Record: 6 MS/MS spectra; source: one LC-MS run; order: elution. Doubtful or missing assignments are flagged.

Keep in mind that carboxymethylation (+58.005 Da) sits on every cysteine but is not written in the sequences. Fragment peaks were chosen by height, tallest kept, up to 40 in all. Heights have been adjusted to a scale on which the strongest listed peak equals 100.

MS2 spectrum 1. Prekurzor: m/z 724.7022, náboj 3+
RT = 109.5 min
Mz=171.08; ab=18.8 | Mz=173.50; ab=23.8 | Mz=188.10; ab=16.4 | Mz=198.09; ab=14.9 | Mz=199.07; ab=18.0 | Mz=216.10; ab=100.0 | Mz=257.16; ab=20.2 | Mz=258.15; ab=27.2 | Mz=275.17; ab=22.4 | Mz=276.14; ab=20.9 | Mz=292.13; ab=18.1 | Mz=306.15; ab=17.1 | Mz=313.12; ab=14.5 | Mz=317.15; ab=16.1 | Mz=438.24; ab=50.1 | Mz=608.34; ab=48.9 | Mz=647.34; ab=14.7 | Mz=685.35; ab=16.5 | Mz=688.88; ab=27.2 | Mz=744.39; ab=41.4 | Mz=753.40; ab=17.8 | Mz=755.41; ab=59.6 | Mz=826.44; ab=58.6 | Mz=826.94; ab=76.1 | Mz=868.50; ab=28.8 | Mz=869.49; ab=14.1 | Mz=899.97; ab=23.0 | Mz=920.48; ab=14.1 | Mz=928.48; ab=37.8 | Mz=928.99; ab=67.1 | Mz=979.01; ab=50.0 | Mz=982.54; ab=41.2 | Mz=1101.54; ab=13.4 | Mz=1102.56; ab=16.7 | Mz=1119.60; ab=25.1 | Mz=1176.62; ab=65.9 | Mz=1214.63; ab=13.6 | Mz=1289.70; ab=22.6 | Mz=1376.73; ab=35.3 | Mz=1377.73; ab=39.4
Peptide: TNTGFFQSLGHNLFGLYQK - firm, 99%
Identified fragments:
Mz=171.08; ab=18.8; id=n/a | Mz=173.50; ab=23.8; id=n/a | Mz=188.10; ab=16.4; id=a2 | Mz=198.09; ab=14.9; id=b2-H2O | Mz=199.07; ab=18.0; id=b2-NH3 | Mz=216.10; ab=100.0; id=b2 | Mz=257.16; ab=20.2; id=y2-H2O | Mz=258.15; ab=27.2; id=y2-NH3 | Mz=275.17; ab=22.4; id=y2 | Mz=276.14; ab=20.9; id=internal-FQ | Mz=292.13; ab=18.1; id=internal-YQ | Mz=306.15; ab=17.1; id=internal-TGF | Mz=313.12; ab=14.5; id=n/a | Mz=317.15; ab=16.1; id=b3 | Mz=438.24; ab=50.1; id=y3 | Mz=608.34; ab=48.9; id=y5 | Mz=647.34; ab=14.7; id=n/a | Mz=685.35; ab=16.5; id=n/a | Mz=688.88; ab=27.2; id=y12^2 | Mz=744.39; ab=41.4; id=y13-NH3^2 | Mz=753.40; ab=17.8; id=n/a | Mz=755.41; ab=59.6; id=y6 | Mz=826.44; ab=58.6; id=y14^2 | Mz=826.94; ab=76.1; id=y14^2 isotope | Mz=868.50; ab=28.8; id=y7 | Mz=869.49; ab=14.1; id=n/a | Mz=899.97; ab=23.0; id=y15^2 | Mz=920.48; ab=14.1; id=n/a | Mz=928.48; ab=37.8; id=y16^2 | Mz=928.99; ab=67.1; id=y16^2 isotope | Mz=979.01; ab=50.0; id=y17^2 | Mz=982.54; ab=41.2; id=y8 | Mz=1101.54; ab=13.4; id=n/a | Mz=1102.56; ab=16.7; id=n/a | Mz=1119.60; ab=25.1; id=y9 | Mz=1176.62; ab=65.9; id=y10 | Mz=1214.63; ab=13.6; id=n/a | Mz=1289.70; ab=22.6; id=y11 | Mz=1376.73; ab=35.3; id=y12 | Mz=1377.73; ab=39.4; id=y12 isotope

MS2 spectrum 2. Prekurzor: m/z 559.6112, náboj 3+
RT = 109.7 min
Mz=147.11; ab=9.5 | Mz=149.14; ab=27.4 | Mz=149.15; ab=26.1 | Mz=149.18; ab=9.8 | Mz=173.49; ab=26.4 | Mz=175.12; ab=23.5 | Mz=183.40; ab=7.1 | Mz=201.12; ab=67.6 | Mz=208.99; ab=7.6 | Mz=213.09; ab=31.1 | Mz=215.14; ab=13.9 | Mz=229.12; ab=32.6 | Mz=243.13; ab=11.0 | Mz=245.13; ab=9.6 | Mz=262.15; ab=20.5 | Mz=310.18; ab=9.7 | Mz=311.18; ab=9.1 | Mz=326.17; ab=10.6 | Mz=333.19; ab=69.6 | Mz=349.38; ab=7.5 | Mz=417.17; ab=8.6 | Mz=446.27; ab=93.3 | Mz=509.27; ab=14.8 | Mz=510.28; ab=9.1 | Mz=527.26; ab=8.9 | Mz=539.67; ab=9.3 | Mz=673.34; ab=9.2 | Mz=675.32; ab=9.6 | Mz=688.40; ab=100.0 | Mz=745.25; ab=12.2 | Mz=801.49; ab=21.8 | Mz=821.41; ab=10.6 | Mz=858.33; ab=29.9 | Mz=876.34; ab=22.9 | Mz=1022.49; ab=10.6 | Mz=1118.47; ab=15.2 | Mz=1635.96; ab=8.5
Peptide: GAGTDEACLIEILASR - good, 90%
Identified fragments:
Mz=147.11; ab=9.5; id=n/a | Mz=149.14; ab=27.4; id=n/a | Mz=149.15; ab=26.1; id=n/a | Mz=149.18; ab=9.8; id=n/a | Mz=173.49; ab=26.4; id=n/a | Mz=175.12; ab=23.5; id=y1 | Mz=183.40; ab=7.1; id=n/a | Mz=201.12; ab=67.6; id=n/a | Mz=208.99; ab=7.6; id=n/a | Mz=213.09; ab=31.1; id=n/a | Mz=215.14; ab=13.9; id=internal-IE-CO | Mz=229.12; ab=32.6; id=n/a | Mz=243.13; ab=11.0; id=internal-IE | Mz=245.13; ab=9.6; id=y2-NH3 | Mz=262.15; ab=20.5; id=y2 | Mz=310.18; ab=9.7; id=n/a | Mz=311.18; ab=9.1; id=n/a | Mz=326.17; ab=10.6; id=n/a | Mz=333.19; ab=69.6; id=y3 | Mz=349.38; ab=7.5; id=n/a | Mz=417.17; ab=8.6; id=n/a | Mz=446.27; ab=93.3; id=y4 | Mz=509.27; ab=14.8; id=n/a | Mz=510.28; ab=9.1; id=n/a | Mz=527.26; ab=8.9; id=n/a | Mz=539.67; ab=9.3; id=n/a | Mz=673.34; ab=9.2; id=n/a | Mz=675.32; ab=9.6; id=n/a | Mz=688.40; ab=100.0; id=y6 | Mz=745.25; ab=12.2; id=b8-H2O | Mz=801.49; ab=21.8; id=y7 | Mz=821.41; ab=10.6; id=n/a | Mz=858.33; ab=29.9; id=b9-H2O | Mz=876.34; ab=22.9; id=b9 | Mz=1022.49; ab=10.6; id=n/a | Mz=1118.47; ab=15.2; id=b11 | Mz=1635.96; ab=8.5; id=n/a

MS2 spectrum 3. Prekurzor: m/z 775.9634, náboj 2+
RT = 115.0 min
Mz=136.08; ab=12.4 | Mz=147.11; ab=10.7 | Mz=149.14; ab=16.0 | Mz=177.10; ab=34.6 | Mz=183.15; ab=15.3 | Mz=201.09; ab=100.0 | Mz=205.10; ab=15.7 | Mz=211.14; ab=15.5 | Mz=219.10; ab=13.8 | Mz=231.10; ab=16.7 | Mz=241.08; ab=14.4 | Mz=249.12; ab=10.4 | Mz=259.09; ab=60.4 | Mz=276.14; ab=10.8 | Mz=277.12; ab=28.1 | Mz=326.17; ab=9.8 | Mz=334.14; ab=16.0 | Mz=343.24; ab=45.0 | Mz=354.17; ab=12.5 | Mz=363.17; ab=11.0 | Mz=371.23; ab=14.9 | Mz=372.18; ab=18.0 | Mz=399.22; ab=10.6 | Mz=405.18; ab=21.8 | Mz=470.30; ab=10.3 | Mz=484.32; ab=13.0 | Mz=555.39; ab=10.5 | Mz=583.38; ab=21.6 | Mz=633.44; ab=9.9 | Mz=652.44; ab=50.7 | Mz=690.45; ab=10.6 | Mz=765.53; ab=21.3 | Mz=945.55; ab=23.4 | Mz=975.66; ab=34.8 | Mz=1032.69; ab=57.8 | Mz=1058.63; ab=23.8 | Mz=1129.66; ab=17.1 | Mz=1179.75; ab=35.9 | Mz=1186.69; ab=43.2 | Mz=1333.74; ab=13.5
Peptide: EEIFGPILPIVPVK - firm, 99%
Identified fragments:
Mz=136.08; ab=12.4; id=n/a | Mz=147.11; ab=10.7; id=y1 | Mz=149.14; ab=16.0; id=n/a | Mz=177.10; ab=34.6; id=internal-FG-CO | Mz=183.15; ab=15.3; id=internal-PI-CO | Mz=201.09; ab=100.0; id=n/a | Mz=205.10; ab=15.7; id=internal-FG | Mz=211.14; ab=15.5; id=internal-PI | Mz=219.10; ab=13.8; id=n/a | Mz=231.10; ab=16.7; id=a2 | Mz=241.08; ab=14.4; id=b2-H2O | Mz=249.12; ab=10.4; id=n/a | Mz=259.09; ab=60.4; id=b2 | Mz=276.14; ab=10.8; id=n/a | Mz=277.12; ab=28.1; id=n/a | Mz=326.17; ab=9.8; id=n/a | Mz=334.14; ab=16.0; id=n/a | Mz=343.24; ab=45.0; id=y3 | Mz=354.17; ab=12.5; id=b3-H2O | Mz=363.17; ab=11.0; id=n/a | Mz=371.23; ab=14.9; id=n/a | Mz=372.18; ab=18.0; id=b3 | Mz=399.22; ab=10.6; id=n/a | Mz=405.18; ab=21.8; id=n/a | Mz=470.30; ab=10.3; id=n/a | Mz=484.32; ab=13.0; id=n/a | Mz=555.39; ab=10.5; id=y5 | Mz=583.38; ab=21.6; id=n/a | Mz=633.44; ab=9.9; id=internal-PILPIV | Mz=652.44; ab=50.7; id=y6 | Mz=690.45; ab=10.6; id=n/a | Mz=765.53; ab=21.3; id=y7 | Mz=945.55; ab=23.4; id=n/a | Mz=975.66; ab=34.8; id=y9 | Mz=1032.69; ab=57.8; id=y10 | Mz=1058.63; ab=23.8; id=n/a | Mz=1129.66; ab=17.1; id=n/a | Mz=1179.75; ab=35.9; id=y11 | Mz=1186.69; ab=43.2; id=n/a | Mz=1333.74; ab=13.5; id=n/a
Likely interfering peptide: LKEIVTNFLAGFEA [z=2] - y2 219.10, b3 371.23, b4 484.32, b5 583.38, b8 945.55, b9 1058.63, b10 1129.66, b11 1186.69

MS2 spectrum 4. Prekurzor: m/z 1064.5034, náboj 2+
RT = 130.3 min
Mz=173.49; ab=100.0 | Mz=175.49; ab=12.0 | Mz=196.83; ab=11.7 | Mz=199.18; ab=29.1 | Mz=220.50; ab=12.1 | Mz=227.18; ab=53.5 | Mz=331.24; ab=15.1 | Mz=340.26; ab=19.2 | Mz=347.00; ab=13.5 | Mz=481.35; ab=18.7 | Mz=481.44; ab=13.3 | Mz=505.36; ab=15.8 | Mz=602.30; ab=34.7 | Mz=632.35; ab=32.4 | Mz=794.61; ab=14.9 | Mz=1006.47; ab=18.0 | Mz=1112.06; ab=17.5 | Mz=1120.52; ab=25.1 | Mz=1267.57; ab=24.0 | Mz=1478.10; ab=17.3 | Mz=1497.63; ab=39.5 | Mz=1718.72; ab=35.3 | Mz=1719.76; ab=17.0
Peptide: LLLAGYDDFNCNVWDALK - good, 90%
Identified fragments:
Mz=173.49; ab=100.0; id=n/a | Mz=175.49; ab=12.0; id=n/a | Mz=196.83; ab=11.7; id=n/a | Mz=199.18; ab=29.1; id=a2 | Mz=220.50; ab=12.1; id=n/a | Mz=227.18; ab=53.5; id=b2 | Mz=331.24; ab=15.1; id=y3 | Mz=340.26; ab=19.2; id=b3 | Mz=347.00; ab=13.5; id=n/a | Mz=481.35; ab=18.7; id=n/a | Mz=481.44; ab=13.3; id=n/a | Mz=505.36; ab=15.8; id=n/a | Mz=602.30; ab=34.7; id=n/a | Mz=632.35; ab=32.4; id=y5 | Mz=794.61; ab=14.9; id=n/a | Mz=1006.47; ab=18.0; id=y8 | Mz=1112.06; ab=17.5; id=n/a | Mz=1120.52; ab=25.1; id=y9 | Mz=1267.57; ab=24.0; id=y10 | Mz=1478.10; ab=17.3; id=n/a | Mz=1497.63; ab=39.5; id=y12 | Mz=1718.72; ab=35.3; id=n/a | Mz=1719.76; ab=17.0; id=n/a

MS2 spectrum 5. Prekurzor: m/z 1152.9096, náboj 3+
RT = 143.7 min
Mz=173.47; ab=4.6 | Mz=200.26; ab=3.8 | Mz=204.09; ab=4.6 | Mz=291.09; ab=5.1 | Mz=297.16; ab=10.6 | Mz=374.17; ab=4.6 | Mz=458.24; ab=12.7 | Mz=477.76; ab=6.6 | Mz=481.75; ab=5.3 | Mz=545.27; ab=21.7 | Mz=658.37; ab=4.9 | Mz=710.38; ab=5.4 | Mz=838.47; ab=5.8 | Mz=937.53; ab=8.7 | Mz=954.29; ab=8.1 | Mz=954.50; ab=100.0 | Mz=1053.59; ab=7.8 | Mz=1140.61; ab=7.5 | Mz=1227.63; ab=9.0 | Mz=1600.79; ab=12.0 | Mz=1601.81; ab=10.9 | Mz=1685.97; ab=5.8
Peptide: AATAPLLEAVDNLSAFASNPEFSSVPAQISPEGR - good, 90%
Identified fragments:
Mz=173.47; ab=4.6; id=n/a | Mz=200.26; ab=3.8; id=n/a | Mz=204.09; ab=4.6; id=n/a | Mz=291.09; ab=5.1; id=n/a | Mz=297.16; ab=10.6; id=b4-H2O | Mz=374.17; ab=4.6; id=internal-PEF | Mz=458.24; ab=12.7; id=y4 | Mz=477.76; ab=6.6; id=y9^2 | Mz=481.75; ab=5.3; id=n/a | Mz=545.27; ab=21.7; id=y5 | Mz=658.37; ab=4.9; id=y6 | Mz=710.38; ab=5.4; id=n/a | Mz=838.47; ab=5.8; id=b9 | Mz=937.53; ab=8.7; id=b10 | Mz=954.29; ab=8.1; id=n/a | Mz=954.50; ab=100.0; id=y9 | Mz=1053.59; ab=7.8; id=y10 | Mz=1140.61; ab=7.5; id=y11 | Mz=1227.63; ab=9.0; id=y12 | Mz=1600.79; ab=12.0; id=y15 | Mz=1601.81; ab=10.9; id=n/a | Mz=1685.97; ab=5.8; id=n/a

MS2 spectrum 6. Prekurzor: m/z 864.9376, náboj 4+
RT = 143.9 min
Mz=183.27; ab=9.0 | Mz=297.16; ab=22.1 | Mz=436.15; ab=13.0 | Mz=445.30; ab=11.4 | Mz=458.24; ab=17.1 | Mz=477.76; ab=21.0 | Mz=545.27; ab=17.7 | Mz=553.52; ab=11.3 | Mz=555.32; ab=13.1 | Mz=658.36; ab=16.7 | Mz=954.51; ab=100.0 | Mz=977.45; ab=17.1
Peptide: AATAPLLEAVDNLSAFASNPEFSSVPAQISPEGR - tentative, 60%
Identified fragments:
Mz=183.27; ab=9.0; id=n/a | Mz=297.16; ab=22.1; id=b4-H2O | Mz=436.15; ab=13.0; id=n/a | Mz=445.30; ab=11.4; id=n/a | Mz=458.24; ab=17.1; id=y4 | Mz=477.76; ab=21.0; id=y9^2 | Mz=545.27; ab=17.7; id=y5 | Mz=553.52; ab=11.3; id=n/a | Mz=555.32; ab=13.1; id=n/a | Mz=658.36; ab=16.7; id=y6 | Mz=954.51; ab=100.0; id=y9 | Mz=977.45; ab=17.1; id=n/a

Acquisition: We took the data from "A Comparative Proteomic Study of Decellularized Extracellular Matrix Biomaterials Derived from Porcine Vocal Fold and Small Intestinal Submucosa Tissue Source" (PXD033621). Organism of origin: Sus scrofa. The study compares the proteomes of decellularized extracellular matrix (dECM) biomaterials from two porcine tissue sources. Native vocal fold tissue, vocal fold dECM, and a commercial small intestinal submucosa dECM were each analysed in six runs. Experimental condition: material: vocal fold; treatment: decellularized. Peptides were generated by digestion with trypsin. These spectra were measured on Orbitrap Fusion.